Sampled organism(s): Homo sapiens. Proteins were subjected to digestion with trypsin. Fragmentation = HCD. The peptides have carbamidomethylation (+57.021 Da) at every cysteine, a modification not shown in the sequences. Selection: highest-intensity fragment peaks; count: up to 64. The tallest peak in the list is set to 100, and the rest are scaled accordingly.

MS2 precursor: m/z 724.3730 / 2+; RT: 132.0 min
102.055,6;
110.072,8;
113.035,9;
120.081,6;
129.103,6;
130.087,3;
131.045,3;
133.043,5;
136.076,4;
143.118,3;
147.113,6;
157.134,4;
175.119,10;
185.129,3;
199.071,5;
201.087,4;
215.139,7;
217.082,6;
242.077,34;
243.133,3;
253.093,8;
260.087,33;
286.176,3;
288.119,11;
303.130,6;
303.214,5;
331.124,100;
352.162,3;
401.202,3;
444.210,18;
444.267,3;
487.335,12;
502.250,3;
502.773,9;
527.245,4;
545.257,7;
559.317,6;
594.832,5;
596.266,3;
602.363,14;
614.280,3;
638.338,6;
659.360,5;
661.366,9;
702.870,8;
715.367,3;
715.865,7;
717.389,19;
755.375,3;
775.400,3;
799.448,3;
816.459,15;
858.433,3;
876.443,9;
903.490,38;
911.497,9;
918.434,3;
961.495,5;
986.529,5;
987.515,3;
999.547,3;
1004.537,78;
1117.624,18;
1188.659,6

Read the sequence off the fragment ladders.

The 2+ precursor at m/z 724.3730 corresponds to a neutral mass of 1446.731 Da.

y series, read from the C-terminus, starting from water plus a proton (19.018):
y1 147.113: +128.095 = K
y2 303.214: +156.101 = R
y4 487.335: +184.121 = tentatively A + L/I, order unknown
y5 602.363: +115.028 = D
y6 717.389: +115.026 = D
y7 816.459: +99.070 = V
y8 903.490: +87.031 = S
y9 1004.537: +101.047 = T
y10 1117.624: +113.087 = L/I
y11 1188.659: +71.035 = A
Subtracting the last y ion from MH+: 259.08 = tentatively C(+57.02) + V, or M + Q, order unknown

The b ladder begins at 1.007 (a proton) and is read from the N-terminus:
b1 131.045: +130.038 = S with the terminal +43.01
b2 260.087: +129.042 = E
b3 331.124: +71.037 = A
b4 444.210: +113.086 = L/I
b5 545.257: +101.047 = T

These steps get as far as [Carbamyl]-SEALTSVDD{184.121}RK, leaving the gaps open. Read L as L or I.

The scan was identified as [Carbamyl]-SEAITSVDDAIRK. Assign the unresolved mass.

184.121 = AI (calculated 184.121)
The peptide's calculated mass is 1446.731 Da.

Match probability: 99%
Peak annotations:
147.113 → y1
303.214 → y2
487.335 → y4
602.363 → y5
717.389 → y6
816.459 → y7
903.490 → y8
1004.537 → y9
502.773 → y9 2+
1117.624 → y10
559.317 → y10 2+
1188.659 → y11
594.832 → y11 2+
659.360 → y12 2+
131.045 → b1
260.087 → b2
331.124 → b3
444.210 → b4
545.257 → b5
129.103 → y1-H2O
130.087 → y1-NH3
986.529 → y9-H2O
987.515 → y9-NH3
242.077 → b2-H2O
527.245 → b5-H2O
614.280 → b6-H2O
303.130 → a3
715.367 → precursor-H2O 2+
715.865 → precursor-NH3 2+
157.134 → AI-CO internal
185.129 → AI internal
201.087 → EA internal
215.139 → IT internal
286.176 → AIT internal
102.055 → imm(E)